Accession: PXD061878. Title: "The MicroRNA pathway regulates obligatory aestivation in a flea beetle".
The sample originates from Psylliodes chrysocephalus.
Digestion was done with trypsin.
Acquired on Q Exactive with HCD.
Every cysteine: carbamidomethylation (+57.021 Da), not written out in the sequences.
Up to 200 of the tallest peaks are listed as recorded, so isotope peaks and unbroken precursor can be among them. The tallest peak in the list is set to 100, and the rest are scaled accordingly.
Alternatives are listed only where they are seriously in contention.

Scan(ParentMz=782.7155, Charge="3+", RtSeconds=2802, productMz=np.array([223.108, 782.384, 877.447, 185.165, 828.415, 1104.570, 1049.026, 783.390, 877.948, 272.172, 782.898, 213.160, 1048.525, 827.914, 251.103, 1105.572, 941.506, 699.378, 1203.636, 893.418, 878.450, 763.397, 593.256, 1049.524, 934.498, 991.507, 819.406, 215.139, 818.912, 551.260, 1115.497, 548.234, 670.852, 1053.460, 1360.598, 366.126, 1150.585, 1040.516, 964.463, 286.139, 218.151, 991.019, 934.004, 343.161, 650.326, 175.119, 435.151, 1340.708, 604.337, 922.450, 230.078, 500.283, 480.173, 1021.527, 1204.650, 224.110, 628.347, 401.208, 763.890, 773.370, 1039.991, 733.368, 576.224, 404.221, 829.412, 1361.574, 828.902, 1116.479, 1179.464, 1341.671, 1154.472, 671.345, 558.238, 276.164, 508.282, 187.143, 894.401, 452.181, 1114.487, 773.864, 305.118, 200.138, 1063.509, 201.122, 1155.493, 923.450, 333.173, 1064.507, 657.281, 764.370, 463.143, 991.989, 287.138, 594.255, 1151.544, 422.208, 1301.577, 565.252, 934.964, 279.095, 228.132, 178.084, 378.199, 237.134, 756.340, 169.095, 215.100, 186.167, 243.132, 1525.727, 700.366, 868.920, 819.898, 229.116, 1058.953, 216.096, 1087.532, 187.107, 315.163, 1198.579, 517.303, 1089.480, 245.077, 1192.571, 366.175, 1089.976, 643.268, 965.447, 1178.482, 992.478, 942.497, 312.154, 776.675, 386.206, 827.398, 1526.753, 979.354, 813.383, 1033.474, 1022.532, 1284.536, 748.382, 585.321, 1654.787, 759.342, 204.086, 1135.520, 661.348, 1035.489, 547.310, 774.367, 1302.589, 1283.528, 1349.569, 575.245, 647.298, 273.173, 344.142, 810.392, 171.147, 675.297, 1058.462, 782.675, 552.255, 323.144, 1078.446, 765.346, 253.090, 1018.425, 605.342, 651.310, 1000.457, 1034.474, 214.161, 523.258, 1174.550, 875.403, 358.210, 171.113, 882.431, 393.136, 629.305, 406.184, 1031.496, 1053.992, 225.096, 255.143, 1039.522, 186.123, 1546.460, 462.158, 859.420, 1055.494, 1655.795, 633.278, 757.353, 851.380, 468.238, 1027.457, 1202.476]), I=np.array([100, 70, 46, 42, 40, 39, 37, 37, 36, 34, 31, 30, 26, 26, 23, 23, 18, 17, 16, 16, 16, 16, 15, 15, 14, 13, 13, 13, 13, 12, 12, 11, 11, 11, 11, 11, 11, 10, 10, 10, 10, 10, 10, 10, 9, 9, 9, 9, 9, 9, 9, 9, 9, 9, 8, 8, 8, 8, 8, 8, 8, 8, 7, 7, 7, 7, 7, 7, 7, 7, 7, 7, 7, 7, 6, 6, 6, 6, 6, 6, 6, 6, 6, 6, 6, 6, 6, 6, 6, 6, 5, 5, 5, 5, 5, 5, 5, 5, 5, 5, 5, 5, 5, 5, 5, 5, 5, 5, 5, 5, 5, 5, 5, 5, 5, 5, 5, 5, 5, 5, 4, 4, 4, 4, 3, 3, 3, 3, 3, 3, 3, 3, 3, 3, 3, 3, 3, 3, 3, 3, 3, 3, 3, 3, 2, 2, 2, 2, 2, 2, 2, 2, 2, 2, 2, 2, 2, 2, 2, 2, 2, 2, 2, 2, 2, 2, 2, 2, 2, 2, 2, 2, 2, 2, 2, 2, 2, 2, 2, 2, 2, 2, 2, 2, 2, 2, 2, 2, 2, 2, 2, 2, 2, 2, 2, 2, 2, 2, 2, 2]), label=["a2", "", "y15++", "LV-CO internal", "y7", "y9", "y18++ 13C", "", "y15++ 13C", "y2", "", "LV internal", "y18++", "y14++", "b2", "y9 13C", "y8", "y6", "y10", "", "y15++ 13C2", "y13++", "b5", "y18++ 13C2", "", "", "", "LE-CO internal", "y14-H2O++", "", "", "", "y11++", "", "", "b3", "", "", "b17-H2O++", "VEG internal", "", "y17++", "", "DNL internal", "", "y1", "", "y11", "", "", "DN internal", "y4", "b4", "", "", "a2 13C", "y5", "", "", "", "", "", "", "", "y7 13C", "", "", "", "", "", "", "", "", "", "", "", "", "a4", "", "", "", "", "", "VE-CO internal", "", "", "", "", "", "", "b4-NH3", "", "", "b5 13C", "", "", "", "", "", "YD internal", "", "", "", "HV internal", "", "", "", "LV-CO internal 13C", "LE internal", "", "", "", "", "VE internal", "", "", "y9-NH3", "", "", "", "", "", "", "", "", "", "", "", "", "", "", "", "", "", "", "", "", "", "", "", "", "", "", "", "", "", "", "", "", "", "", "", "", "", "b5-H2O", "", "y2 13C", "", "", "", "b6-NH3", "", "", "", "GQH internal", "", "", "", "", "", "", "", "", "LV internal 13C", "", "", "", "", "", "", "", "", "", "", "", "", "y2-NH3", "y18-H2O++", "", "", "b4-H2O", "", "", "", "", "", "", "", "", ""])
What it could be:
* SYDNLVEGQHVYLEAQVEPR, 99%
PTMs: none
Formula: C103H156N28O35
Calculated mass: 2345.1288 Da
Precursor mass error: -1.8 ppm
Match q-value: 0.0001
Protein's organism: Psylliodes chrysocephalus
Residues whose order the peaks leave open: S1-Y2, G8-Q9, V17-E18